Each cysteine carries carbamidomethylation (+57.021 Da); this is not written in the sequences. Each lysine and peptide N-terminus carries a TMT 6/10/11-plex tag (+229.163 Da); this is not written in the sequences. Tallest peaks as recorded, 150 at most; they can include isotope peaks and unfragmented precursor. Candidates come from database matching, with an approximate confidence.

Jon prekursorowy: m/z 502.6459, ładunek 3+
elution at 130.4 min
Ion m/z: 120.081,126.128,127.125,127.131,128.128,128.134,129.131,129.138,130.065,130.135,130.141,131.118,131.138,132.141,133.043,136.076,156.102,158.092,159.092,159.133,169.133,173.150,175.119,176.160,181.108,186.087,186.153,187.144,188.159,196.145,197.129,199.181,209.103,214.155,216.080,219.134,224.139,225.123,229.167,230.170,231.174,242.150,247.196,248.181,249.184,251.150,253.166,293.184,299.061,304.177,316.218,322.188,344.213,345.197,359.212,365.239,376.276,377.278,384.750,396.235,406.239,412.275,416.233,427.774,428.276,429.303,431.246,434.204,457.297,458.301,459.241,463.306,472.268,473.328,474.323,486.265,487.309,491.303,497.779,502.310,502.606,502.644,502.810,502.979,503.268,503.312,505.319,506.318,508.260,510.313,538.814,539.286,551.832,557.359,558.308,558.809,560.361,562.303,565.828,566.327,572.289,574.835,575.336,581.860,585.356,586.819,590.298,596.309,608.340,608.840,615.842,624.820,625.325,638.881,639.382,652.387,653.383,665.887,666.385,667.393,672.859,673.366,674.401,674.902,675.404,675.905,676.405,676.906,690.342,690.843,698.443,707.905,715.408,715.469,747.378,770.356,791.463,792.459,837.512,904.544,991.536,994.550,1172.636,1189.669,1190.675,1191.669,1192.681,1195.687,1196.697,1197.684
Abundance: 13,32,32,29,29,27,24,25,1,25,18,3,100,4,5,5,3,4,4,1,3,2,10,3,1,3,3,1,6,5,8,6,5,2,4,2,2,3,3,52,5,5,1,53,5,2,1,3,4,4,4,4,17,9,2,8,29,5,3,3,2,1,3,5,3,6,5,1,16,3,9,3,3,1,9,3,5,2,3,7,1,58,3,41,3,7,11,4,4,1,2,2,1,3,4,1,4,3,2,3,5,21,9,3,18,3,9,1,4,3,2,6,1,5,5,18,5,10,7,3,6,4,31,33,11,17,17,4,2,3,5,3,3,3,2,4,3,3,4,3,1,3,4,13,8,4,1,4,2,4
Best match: NLQLRFEK 0.99
Modified residues: only the fixed ones
Formula: C63[13C]8H118N16[15N]2O17
Theoretical neutral mass: 1504.9131 Da
Mass error: +1.8 ppm
Explained intensity: 55%
Backbone bonds with an ion: 7 of 7
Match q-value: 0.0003
Protein: Unconventional myosin-Ig (MYO1G, B0I1T2)
Protein positions: 28-35
Species: Homo sapiens
Precursor neutral mass: 1504.916 Da
Fragment assignments:
- Imm-F, 120.08
- reporter, 126.13
- reporter, 127.13
- reporter, 127.13
- reporter, 128.13
- reporter, 128.13
- reporter, 129.13
- reporter, 129.14
- reporter, 130.14
- reporter, 130.14
- reporter, 131.14
- reporter 13C, 132.14
- whole tag, 230.17
- whole tag 13C, 231.17
- y2 2+, 253.17
- a1, 316.22
- b1, 344.21
- y1, 376.28
- y1 13C, 377.28
- y4-NH3 2+, 396.24
- b5 2+, 427.77
- b5 2+ 13C, 428.28
- a2, 429.30
- b2, 457.30
- b2 13C, 458.30
- y2-H2O, 487.31
- p 3+, 502.64
- p 3+ 13C, 502.98
- p 3+ 13C2, 503.31
- y2, 505.32
- y2 13C, 506.32
- a3, 557.36
- b7 2+, 565.83
- y7 2+, 581.86
- b3, 585.36
- y3, 652.39
- b4, 698.44
- y4-NH3, 791.46
- y4-NH3 13C, 792.46
- b5-NH3, 837.51
- y5-NH3, 904.54

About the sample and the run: This sample is of Homo sapiens origin. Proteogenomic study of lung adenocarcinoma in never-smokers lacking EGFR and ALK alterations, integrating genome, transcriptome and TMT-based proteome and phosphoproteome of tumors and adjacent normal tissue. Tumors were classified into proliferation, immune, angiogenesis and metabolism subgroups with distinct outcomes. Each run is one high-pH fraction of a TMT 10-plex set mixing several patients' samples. Protease used: trypsin. Run on Q Exactive, fragmented with HCD.